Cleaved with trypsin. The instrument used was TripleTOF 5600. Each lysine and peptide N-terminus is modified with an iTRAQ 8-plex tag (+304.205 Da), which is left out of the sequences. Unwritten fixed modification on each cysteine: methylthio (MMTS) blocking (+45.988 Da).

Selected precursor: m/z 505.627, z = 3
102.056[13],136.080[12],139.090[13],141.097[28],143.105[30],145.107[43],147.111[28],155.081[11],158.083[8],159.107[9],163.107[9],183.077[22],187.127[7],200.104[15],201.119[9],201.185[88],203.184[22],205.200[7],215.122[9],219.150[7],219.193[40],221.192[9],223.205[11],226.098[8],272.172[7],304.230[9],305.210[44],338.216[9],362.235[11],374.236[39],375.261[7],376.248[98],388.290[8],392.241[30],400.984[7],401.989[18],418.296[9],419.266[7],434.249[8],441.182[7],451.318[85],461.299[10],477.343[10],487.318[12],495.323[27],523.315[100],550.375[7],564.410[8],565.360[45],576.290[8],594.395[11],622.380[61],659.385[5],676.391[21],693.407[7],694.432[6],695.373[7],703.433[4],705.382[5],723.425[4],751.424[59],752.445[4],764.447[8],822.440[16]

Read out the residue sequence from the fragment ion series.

For the precursor at m/z 505.627 in charge state 3+, the neutral mass is 1513.859 Da.

The y series is read from the C-terminus and starts from water plus a proton (19.018):
y1 451.318: +432.300 = K(+304.21)
y2 565.360: +114.042 = N
y3 693.407: +128.047 = Q
y4 764.447: +71.040 = A
Spacing between the final y ion and MH+: 750.42 = a gap (residues unknown)

b series, read from the N-terminus, starting from a proton (1.007):
b1 376.248: +375.241 = A with the terminal +304.21
b2 523.315: +147.067 = F
b3 622.380: +99.065 = V
b4 751.424: +129.044 = E

The peptide matched here is AFVEAQNK; its mass is calculated as 1513.871 Da.

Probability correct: 90%
Identified fragments: {"whole tag": 305.210, "b1": 376.248, "y1": 451.318, "a2": 495.323, "b2": 523.315, "y2": 565.360, "a3": 594.395, "b3": 622.380, "y3-NH3": 676.391, "y3": 693.407, "a4": 723.425, "b4": 751.424, "y4": 764.447}